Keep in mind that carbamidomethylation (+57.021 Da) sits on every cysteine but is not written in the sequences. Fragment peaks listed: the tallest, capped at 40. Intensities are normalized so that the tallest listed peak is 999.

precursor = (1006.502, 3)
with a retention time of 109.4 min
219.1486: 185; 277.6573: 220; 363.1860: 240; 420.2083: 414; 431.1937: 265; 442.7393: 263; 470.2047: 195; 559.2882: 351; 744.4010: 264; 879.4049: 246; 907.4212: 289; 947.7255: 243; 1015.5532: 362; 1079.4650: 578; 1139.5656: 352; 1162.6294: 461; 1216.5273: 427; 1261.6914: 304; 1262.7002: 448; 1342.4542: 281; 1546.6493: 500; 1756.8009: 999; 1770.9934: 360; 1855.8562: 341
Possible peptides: {"KIGYNPATVAFVPISGWHGDNMLEGSEK": "likely, 75%", "KIGYNPATVAFVPISGWHGDNMLEASDK": "long shot, 10%"}
More than one peptide fits the precursor and some of the fragments.
Precursor neutral mass: 3016.484 Da
Annotated peaks for the first candidate: y3 = 363.1860; y4 = 420.2083; y8 = 907.4212; y10 = 1079.4650; y11 = 1216.5273; y14 = 1546.6493; y16 = 1756.8009; y17 = 1855.8562; b7 = 744.4010; b10 = 1015.5532; b11 = 1162.6294; b12 = 1261.6914; b5-NH3 = 559.2882; internal MLEG = 431.1937; b12 iso1 = 1262.7002

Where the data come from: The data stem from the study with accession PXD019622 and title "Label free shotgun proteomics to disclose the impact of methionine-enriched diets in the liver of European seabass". Source species: Dicentrarchus labrax. Sample conditions: material: liver; time: 85 days of feeding. Digestion: trypsin. The spectra were recorded on Q Exactive.